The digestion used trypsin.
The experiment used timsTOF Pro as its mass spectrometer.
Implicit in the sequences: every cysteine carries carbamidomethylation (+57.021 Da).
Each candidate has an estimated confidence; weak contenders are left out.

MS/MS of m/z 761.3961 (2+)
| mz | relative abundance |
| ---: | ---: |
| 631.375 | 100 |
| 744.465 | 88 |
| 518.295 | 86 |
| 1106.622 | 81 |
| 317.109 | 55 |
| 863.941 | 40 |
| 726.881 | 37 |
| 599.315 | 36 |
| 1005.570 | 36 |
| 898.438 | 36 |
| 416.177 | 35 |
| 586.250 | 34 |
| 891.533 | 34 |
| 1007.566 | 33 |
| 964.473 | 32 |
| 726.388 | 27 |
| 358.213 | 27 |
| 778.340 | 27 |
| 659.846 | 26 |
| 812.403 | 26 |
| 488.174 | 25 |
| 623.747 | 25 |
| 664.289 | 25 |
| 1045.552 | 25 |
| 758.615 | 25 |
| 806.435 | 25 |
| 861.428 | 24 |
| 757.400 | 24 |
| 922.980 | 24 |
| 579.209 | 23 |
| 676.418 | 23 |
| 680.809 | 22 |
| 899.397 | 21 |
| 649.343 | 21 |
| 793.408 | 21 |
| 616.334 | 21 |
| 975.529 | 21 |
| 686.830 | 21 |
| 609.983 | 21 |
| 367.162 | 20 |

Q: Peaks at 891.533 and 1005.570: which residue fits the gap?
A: The observed gap, 114.037, agrees with the residue mass of asparagine (N), 114.043.

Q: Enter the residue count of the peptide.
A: Its length is 13 residues.

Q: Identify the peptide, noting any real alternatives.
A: {"NSDVTNFILTLER": "99%"}

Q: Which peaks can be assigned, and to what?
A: {"y4": 518.295, "y5": 631.375, "y6": 744.465, "y7": 891.533, "y8": 1005.570, "y9": 1106.622, "b3": 317.109, "b4": 416.177, "b7": 778.340}

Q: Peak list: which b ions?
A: b3, b4 and b7.

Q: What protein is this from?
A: RUN domain-containing protein (XAT740_LOCUS8929, A0A814AS79, Adineta ricciae), residues 44 to 56; it is shared, with other genes numbering 1.